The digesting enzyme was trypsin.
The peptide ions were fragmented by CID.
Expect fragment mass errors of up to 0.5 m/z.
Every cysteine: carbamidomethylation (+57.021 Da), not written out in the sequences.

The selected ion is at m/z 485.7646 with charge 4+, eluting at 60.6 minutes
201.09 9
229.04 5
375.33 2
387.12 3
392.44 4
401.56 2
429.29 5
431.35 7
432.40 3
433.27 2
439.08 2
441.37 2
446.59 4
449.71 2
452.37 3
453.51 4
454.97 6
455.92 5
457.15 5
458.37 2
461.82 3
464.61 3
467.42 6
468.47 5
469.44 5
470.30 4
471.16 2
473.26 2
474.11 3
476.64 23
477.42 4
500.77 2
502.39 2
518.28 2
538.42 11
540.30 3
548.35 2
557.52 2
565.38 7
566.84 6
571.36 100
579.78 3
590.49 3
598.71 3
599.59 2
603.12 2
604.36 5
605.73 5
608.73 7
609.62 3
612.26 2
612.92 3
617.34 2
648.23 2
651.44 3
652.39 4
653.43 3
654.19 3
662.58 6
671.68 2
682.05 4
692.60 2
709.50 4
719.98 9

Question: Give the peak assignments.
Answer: 431.35 = y4 | 502.39 = y5 | 617.34 = y6 | 538.42 = y17+++ | 571.36 = y18+++ | 229.04 = b2 | 719.98 = b15++ | 201.09 = a2

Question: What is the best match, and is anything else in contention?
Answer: DIVLHPGAHVGAGVDAGINK
ID confidence: 0.99